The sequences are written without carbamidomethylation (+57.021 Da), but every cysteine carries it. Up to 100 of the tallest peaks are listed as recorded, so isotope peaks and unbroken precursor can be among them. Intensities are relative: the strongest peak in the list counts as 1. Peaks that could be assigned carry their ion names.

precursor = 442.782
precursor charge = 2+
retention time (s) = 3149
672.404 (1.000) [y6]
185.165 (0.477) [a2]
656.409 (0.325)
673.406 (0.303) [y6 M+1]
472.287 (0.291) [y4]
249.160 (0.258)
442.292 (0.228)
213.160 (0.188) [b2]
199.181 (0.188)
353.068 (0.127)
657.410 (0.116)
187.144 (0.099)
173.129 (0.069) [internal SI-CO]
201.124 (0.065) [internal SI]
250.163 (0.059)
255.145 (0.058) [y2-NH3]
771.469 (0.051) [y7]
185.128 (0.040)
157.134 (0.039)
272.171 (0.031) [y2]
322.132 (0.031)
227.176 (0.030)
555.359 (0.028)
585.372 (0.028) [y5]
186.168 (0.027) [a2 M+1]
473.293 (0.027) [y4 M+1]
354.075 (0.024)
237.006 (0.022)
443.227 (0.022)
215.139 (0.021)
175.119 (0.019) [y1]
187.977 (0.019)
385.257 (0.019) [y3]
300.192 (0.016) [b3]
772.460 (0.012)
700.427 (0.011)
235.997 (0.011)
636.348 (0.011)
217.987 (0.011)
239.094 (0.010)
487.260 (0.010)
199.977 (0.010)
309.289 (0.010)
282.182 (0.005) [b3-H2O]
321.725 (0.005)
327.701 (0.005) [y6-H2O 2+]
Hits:
#1 LVSISLPR	85%
#2 LVTVSLPR	10%
Intensity explained: 60% | Bond coverage: 7 of 7

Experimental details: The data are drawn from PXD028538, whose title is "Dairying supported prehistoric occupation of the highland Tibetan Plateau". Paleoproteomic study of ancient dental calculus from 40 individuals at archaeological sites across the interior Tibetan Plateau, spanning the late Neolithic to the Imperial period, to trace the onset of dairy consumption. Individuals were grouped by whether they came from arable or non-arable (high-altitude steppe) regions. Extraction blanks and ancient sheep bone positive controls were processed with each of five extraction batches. Protease for the digest: trypsin. Acquired on Q Exactive.